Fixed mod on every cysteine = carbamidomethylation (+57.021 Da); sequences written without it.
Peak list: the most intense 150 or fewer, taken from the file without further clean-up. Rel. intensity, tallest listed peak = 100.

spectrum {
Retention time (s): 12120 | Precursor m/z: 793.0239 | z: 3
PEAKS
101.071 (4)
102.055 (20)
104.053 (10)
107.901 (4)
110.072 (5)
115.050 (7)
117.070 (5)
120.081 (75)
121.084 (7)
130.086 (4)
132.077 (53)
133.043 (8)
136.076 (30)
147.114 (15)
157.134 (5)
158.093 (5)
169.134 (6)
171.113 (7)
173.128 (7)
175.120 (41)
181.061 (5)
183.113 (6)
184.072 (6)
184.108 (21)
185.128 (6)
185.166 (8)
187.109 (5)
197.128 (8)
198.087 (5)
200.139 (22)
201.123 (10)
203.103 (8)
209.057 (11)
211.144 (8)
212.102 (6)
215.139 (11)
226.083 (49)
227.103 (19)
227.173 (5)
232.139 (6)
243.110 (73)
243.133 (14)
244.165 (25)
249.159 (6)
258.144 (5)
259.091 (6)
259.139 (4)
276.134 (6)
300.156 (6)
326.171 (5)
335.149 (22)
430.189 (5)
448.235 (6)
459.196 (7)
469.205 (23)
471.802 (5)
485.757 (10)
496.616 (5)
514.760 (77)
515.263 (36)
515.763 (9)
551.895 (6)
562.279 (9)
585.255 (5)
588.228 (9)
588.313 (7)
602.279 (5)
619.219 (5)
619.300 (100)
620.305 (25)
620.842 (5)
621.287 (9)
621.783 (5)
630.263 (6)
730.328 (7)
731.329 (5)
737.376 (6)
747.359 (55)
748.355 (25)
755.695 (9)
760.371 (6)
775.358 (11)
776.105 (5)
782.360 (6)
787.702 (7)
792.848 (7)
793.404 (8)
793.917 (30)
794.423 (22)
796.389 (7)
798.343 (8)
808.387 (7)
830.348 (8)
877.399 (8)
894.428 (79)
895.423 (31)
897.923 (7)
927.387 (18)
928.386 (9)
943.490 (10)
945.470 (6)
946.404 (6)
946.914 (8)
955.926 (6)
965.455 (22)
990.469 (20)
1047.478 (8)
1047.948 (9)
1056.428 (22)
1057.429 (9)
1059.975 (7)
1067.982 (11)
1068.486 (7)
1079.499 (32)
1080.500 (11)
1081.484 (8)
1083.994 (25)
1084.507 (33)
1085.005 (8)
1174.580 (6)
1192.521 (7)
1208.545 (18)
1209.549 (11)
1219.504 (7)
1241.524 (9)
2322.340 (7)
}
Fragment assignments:
* 175.120 = y1 +R
* 335.149 = y2 +C
* 448.235 = y3 +L
* 562.279 = y4 +N
* 619.300 = y5 +G
* 747.359 = y6 +Q
* 894.428 = y7 +F
* 965.455 = y8 +A
* 1079.499 = y9 +N
* 1208.545 = y10 +E
* 1067.982 = y18++
* 243.110 = b2 +NQ
* 469.205 = b4 +PE
* 798.343 = b7 +PTM
* 927.387 = b8 +E
* 1056.428 = b9 +E
* 158.093 = y1-NH3
* 602.279 = y5-NH3
* 730.328 = y6-NH3
* 877.399 = y7-NH3
* 946.404 = y16-NH3++
* 226.083 = b2-NH3
* 215.139 = int. EI-CO
* 227.103 = int. PE
* 243.133 = int. EI
* 259.091 = int. EE
* 276.134 = int. FQ
* 101.071 = immonium Q
* 102.055 = immonium E
* 104.053 = immonium M
* 120.081 = immonium F
* 133.043 = immonium C(cam)
* 121.084 = immonium F isotope
* 620.305 = y5 isotope
* 731.329 = y6-NH3 isotope
* 895.423 = y7 isotope
* 928.386 = b8 isotope
* 946.914 = y16-NH3++ isotope
* 1057.429 = b9 isotope
* 1068.486 = y18++ isotope
* 1080.500 = y9 isotope
* 1209.549 = y10 isotope
Putative peptide: NQPEPTMEEIENAFQGNLCR, secure
Error: +1.0 ppm
Share of listed intensity explained: 50%
Cleavages seen: 15 of 19
Measured neutral mass: 2376.050 Da
Residues whose order the peaks leave open: N1-Q2, P3-E4, P5-M7

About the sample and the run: The sample was taken from Homo sapiens. Experimental condition: material: colorectal tissue, microdissected cells (FFPE); clinical group: adenoma. Proteolysis: trypsin. Acquired with HCD fragmentation.